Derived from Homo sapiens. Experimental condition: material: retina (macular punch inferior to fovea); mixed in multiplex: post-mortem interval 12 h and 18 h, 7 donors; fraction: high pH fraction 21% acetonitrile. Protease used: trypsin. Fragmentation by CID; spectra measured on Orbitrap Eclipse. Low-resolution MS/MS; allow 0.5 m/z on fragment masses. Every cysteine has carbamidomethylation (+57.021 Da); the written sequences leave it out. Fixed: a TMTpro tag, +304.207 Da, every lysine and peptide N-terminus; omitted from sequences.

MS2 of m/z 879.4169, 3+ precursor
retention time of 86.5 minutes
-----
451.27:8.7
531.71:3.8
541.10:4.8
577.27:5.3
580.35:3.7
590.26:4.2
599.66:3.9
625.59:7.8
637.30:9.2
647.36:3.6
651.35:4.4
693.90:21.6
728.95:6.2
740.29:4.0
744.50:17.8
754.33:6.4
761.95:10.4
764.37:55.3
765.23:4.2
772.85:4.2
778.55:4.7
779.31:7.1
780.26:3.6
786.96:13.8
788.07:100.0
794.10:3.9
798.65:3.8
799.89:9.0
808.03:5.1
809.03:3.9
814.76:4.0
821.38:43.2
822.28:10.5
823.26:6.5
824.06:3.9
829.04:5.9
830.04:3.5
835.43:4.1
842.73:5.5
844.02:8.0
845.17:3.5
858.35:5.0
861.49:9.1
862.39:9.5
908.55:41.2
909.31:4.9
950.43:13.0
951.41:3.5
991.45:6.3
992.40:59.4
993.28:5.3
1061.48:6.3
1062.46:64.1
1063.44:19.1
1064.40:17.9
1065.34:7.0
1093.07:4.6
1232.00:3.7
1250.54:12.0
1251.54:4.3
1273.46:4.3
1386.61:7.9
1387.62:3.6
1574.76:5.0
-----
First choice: N[Deamidated]GLGGGDDAPGGLWNEPFCLER
Posterior probability: 85%
Alternative assignments: n/a
Monoisotopic mass: 2635.2298 Da
Precursor error: -0.3 ppm
Matched intensity: 56%
Cleavages seen: 10 of 21
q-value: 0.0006
Protein: Non-lysosomal glucosylceramidase (GBA2, Q9HCG7)
Residues: 293-314
Protein's organism: Homo sapiens
Ion assignments:
-----
451.27:8.7 [?]
531.71:3.8 [?]
541.10:4.8 [?]
577.27:5.3 [y(4)]
580.35:3.7 [?]
590.26:4.2 [b(3)]
599.66:3.9 [?]
625.59:7.8 [?]
637.30:9.2 [b(12)++]
647.36:3.6 [b(4)]
651.35:4.4 [?]
693.90:21.6 [b(13)++]
728.95:6.2 [?]
740.29:4.0 [?]
744.50:17.8 [b(6)-NH3]
754.33:6.4 [?]
761.95:10.4 [?]
764.37:55.3 [?]
765.23:4.2 [?]
772.85:4.2 [?]
778.55:4.7 [?]
779.31:7.1 [?]
780.26:3.6 [?]
786.96:13.8 [b(14)++]
788.07:100.0 [y(13)++]
794.10:3.9 [?]
798.65:3.8 [?]
799.89:9.0 [?]
808.03:5.1 [?]
809.03:3.9 [?]
814.76:4.0 [?]
821.38:43.2 [y(6)]
822.28:10.5 [y(6) isotope]
823.26:6.5 [?]
824.06:3.9 [?]
829.04:5.9 [?]
830.04:3.5 [?]
835.43:4.1 [?]
842.73:5.5 [?]
844.02:8.0 [b(15)++]
845.17:3.5 [?]
858.35:5.0 [b(7)-H2O]
861.49:9.1 [?]
862.39:9.5 [?]
908.55:41.2 [b(16)++]
909.31:4.9 [?]
950.43:13.0 [y(7)]
951.41:3.5 [y(7) isotope]
991.45:6.3 [b(8)]
992.40:59.4 [?]
993.28:5.3 [?]
1061.48:6.3 [?]
1062.46:64.1 [b(9)]
1063.44:19.1 [b(9) isotope]
1064.40:17.9 [?]
1065.34:7.0 [?]
1093.07:4.6 [?]
1232.00:3.7 [?]
1250.54:12.0 [y(9)]
1251.54:4.3 [y(9) isotope]
1273.46:4.3 [b(12)]
1386.61:7.9 [b(13)]
1387.62:3.6 [b(13) isotope]
1574.76:5.0 [y(13)]
-----